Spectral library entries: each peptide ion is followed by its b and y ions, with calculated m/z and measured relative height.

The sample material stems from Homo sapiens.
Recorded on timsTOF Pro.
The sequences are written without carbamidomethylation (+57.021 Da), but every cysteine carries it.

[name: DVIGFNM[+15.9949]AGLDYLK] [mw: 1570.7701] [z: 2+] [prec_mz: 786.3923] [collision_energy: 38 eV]
|mass|Height [%]|label|
|:-:|:-:|:-:|
|215.103|71|b2|
|328.187|58|b3|
|385.208|75|b4|
|423.260|43|y3|
|532.277|28|b5|
|538.287|52|y4|
|646.320|28|b6|
|651.371|54|y5|
|708.393|87|y6|
|779.430|100|y7|
|793.355|8|b7|
|864.392|35|b8|
|926.465|30|y8|
|1040.508|40|y9|
|1149.525|33|b11|
|1187.577|10|y10|
|1244.598|23|y11|
|1312.588|32|b12|
|1357.682|42|y12|

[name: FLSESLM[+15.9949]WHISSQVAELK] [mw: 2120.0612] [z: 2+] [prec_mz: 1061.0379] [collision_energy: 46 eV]
|mass|Height [%]|label|
|:-:|:-:|:-:|
|348.192|11|b3|
|389.239|42|y3|
|460.277|62|y4|
|477.234|72|b4|
|559.345|17|y5|
|564.266|78|b5|
|687.404|24|y6|
|774.436|29|y7|
|824.386|81|b7|
|861.468|100|y8|
|974.552|45|y9|
|1010.465|37|b8|
|1111.611|31|y10|
|1147.524|11|b9|
|1260.608|75|b10|
|1297.690|31|y11|
|1347.640|11|b11|
|1557.809|13|y13|
|1562.731|15|b13|

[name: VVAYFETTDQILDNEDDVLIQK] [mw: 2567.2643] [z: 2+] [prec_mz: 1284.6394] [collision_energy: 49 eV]
|mass|Height [%]|label|
|:-:|:-:|:-:|
|275.171|60|y2|
|388.255|72|y3|
|433.245|46|b4|
|501.340|13|y4|
|580.313|100|b5|
|709.356|55|b6|
|1154.536|13|b10|
|1188.574|15|y10|
|1301.658|38|y11|

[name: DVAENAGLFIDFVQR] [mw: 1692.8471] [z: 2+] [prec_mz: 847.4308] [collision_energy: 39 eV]
|mass|Height [%]|label|
|:-:|:-:|:-:|
|215.103|34|b2|
|286.140|80|b3|
|303.178|32|y2|
|402.246|79|y3|
|415.182|26|b4|
|529.225|19|b5|
|549.314|48|y4|
|600.262|72|b6|
|657.284|19|b7|
|664.341|75|y5|
|770.368|34|b8|
|777.425|65|y6|
|917.436|15|b9|
|924.494|100|y7|
|1030.520|29|b10|
|1037.578|4|y8|
|1094.599|93|y9|
|1165.636|24|y10|
|1279.679|24|y11|
|1292.616|12|b12|
|1408.722|19|y12|
|1479.759|12|y13|

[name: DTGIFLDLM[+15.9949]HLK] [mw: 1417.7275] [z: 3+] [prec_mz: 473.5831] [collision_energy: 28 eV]
|mass|Height [%]|label|
|:-:|:-:|:-:|
|386.705|59|y6 2+|
|397.256|47|y3|
|443.247|51|y7 2+|
|516.781|83|y8 2+|
|544.291|49|y4|
|573.323|60|y9 2+|
|657.375|100|y5|
|772.402|69|y6|
|885.486|34|y7|
|1032.555|43|y8|

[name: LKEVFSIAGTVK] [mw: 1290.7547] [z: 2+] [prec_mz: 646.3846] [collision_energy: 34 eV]
|mass|Height [%]|label|
|:-:|:-:|:-:|
|242.186|28|b2|
|246.181|17|y2|
|347.229|45|y3|
|371.229|51|b3|
|404.250|27|y4|
|470.297|30|b4|
|475.287|88|y5|
|588.372|48|y6|
|617.366|20|b5|
|675.404|39|y7|
|704.398|31|b6|
|817.482|22|b7|
|822.472|77|y8|
|921.540|86|y9|
|1050.583|100|y10|
|1178.678|6|y11|

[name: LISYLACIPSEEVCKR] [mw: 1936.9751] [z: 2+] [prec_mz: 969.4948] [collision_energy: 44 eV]
|mass|Height [%]|label|
|:-:|:-:|:-:|
|463.245|76|y3|
|477.271|100|b4|
|590.355|11|b5|
|661.392|51|b6|
|691.356|95|y5|
|821.423|53|b7|
|934.507|33|b8|
|1004.483|74|y8|
|1117.567|14|y9|
|1277.598|23|y10|
|1461.719|27|y12|

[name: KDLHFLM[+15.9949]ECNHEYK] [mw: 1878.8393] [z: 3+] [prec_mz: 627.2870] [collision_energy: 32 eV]
|mass|Height [%]|label|
|:-:|:-:|:-:|
|244.129|23|b2|
|288.642|75|y4 2+|
|310.176|44|y2|
|321.174|51|b5 2+|
|357.213|52|b3|
|377.716|70|b6 2+|
|425.679|32|y6 2+|
|439.219|40|y3|
|451.234|38|b7 2+|
|490.201|55|y7 2+|
|494.272|100|b4|
|515.755|54|b8 2+|
|563.718|40|y8 2+|
|576.278|39|y4|
|620.260|41|y9 2+|
|641.341|72|b5|
|690.321|45|y5|
|693.794|48|y10 2+|
|721.321|58|b11 2+|
|754.425|35|b6|
|762.324|21|y11 2+|
|785.842|36|b12 2+|
|818.866|29|y12 2+|
|850.351|40|y6|
|867.374|34|b13 2+|
|876.379|39|y13 2+|
|979.394|67|y7|
|1030.503|37|b8|
|1126.429|7|y8|
|1239.513|9|y9|